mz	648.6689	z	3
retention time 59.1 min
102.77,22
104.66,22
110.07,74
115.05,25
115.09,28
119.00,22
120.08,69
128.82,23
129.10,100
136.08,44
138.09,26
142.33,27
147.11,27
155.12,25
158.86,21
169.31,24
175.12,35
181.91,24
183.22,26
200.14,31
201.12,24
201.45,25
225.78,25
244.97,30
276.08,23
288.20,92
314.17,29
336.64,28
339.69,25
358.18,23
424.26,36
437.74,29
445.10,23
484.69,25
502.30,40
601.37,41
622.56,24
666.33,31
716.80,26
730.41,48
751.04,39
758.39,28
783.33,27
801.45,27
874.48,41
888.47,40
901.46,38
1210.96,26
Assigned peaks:
* 175.12 = y1 +R
* 288.20 = y2 +L
* 502.30 = y4 +VD
* 601.37 = y5 +V
* 730.41 = y6 +E
* 801.45 = y7 +A
* 888.47 = y8 +S
* 901.46 = y16++
* 115.09 = a2
* 314.17 = internal VVD
Candidates, best first:
* AAEELEKDGISAEVVDLR (0.90)
Formula: C82H138N22O32; Theoretical neutral mass: 1942.9848 Da; Precursor mass error: +0.1 ppm; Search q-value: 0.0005; Source protein: Pyruvate dehydrogenase (E1 subunit beta) (pdhB, A0A0D1L9E4); Position in protein: 220-237; Species: Bacillus subtilis; Residues the ladder does not order: E3-I10, V15-D16

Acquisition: The sample originates from Bacillus subtilis subsp. subtilis str. 168. Experimental condition: strain: 168; material: cell debris (insoluble fraction); treatment: in-cell crosslinking with DSSO; fraction: SCX 14. Proteins were subjected to digestion with trypsin. The measurements were made on Q Exactive HF.